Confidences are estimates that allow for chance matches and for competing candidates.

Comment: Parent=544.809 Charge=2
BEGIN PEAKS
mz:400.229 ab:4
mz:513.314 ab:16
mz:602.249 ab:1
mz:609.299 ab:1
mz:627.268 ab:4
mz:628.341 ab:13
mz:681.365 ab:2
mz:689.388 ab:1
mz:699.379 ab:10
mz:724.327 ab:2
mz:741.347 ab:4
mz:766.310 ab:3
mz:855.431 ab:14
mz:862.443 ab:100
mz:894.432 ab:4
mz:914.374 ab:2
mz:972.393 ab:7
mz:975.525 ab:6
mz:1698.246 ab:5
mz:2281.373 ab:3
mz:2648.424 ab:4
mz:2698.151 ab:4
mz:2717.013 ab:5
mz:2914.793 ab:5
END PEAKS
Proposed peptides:
1. ILYADIPQR (prob. 99%)
Modified residues: none | Calculated monoisotopic mass: 1087.6026 Da | Matched intensity: 69% | Bonds covered: 6 of 8 | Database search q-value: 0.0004 | Protein: Aminotransferase (CD630_30320, Q184M0) | Species: Clostridioides difficile | Neutral mass: 1087.603 Da | Order taken from the database: P7-R9
Matched peaks: 400.229: y3; 513.314: y4; 628.341: y5; 699.379: y6; 862.443: y7; 975.525: y8; 689.388: b6; 681.365: y6-H2O

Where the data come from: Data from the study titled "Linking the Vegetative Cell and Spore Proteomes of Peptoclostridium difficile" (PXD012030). The origin of the sample is Clostridioides difficile 630. Recorded for this sample: strain: 630; method: 15N metabolic labelling; ZIC-HILIC fractionation; nanoLC FT-ICR MS/MS. The peptides come from proteins digested with trypsin.